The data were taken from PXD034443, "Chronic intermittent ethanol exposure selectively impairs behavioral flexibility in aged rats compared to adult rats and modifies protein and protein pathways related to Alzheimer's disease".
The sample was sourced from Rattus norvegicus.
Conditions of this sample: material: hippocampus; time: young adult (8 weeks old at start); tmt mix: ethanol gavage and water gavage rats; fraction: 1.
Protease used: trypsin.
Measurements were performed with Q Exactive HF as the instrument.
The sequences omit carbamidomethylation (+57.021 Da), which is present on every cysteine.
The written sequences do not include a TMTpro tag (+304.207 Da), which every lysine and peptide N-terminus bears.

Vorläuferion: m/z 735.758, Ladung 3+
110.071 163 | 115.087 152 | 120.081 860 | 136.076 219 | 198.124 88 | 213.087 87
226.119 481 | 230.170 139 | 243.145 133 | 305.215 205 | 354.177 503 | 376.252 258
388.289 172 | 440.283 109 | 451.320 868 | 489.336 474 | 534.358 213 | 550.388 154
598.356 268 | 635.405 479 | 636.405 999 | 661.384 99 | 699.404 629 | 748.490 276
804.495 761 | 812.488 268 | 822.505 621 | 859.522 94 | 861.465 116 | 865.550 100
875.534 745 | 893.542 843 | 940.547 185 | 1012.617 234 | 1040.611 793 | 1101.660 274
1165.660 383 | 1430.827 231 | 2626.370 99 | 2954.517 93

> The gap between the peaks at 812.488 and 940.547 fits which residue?
A difference of 128.059 is observed; it matches glutamine (Q), residue mass 128.059.

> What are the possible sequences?
ALFVSAFPQQLTM(+15.99)K [near certain, 99%]

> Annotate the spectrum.
636.41,b3
451.32,y1
120.08,immonium F
893.54,b6
1040.61,b7
804.50,b5-H2O
875.53,b6-H2O
699.40,y3
822.51,b5
354.18,internal PQQ
226.12,internal PQ
635.41,y3-CH4SO
489.34,b2
1165.66,y7
748.49,y4-CH4SO
1101.66,y7-CH4SO
812.49,y4
598.36,y2
376.25,b1
1012.62,a7
534.36,y2-CH4SO
305.22,tag ion
940.55,y5
865.55,a6
198.12,internal PQ-CO

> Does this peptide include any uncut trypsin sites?
No, none.

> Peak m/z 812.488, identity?
The ion y4 accounts for m/z 812.488: the last 4 residues (LTMK), charge 1+.

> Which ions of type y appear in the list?
y1, y2, y3, y4, y5 and y7.

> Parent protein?
Enhancer trap locus 4 (Etl4, A0A8I6GEH8), residues 264 to 277 (shared; other genes: 1).